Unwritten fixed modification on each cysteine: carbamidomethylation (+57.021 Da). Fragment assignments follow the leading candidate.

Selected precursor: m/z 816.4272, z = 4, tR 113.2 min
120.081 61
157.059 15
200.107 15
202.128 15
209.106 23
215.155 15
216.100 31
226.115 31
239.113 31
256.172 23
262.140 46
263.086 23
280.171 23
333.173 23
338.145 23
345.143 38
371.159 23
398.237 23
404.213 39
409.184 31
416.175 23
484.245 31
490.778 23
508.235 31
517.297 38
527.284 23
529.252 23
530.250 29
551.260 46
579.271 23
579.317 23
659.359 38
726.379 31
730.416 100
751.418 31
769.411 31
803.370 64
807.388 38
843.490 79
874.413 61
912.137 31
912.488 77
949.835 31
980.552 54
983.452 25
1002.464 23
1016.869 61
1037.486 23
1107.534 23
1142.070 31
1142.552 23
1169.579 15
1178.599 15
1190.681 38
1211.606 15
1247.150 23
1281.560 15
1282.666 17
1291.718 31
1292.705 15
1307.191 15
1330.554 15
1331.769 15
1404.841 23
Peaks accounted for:
216.100 b2
262.140 y2
333.173 y3
338.145 int. AHE
345.143 b3
404.213 y4
409.184 int. AAHE
416.175 b4
490.778 y10++
517.297 y5
529.252 b5
730.416 y8
807.388 b24+++
843.490 y9
912.137 y28+++
949.835 y29+++
980.552 y10
1107.534 b11
1142.070 b23++
1178.599 b12
1190.681 y12
1247.150 y25++
1282.666 y26++
1291.718 y13
1404.841 y14
Matches: {"TNEALVAAHEAASEAGHAQITPLHLAAALAADK": 0.99}
Mods: none
Formula: C141H228N42O47
Matched intensity: 44%
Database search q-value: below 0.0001
Measured neutral mass: 3261.680 Da

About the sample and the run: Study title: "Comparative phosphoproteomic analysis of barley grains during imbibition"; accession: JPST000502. Conditions of this sample: organism: Hordeum vulgare; strain: Golden Promise; material: embryo; extract: phosphopeptide enrichment (HAMMOC, titania). For digestion, trypsin was used. Spectrometer: TripleTOF 5600.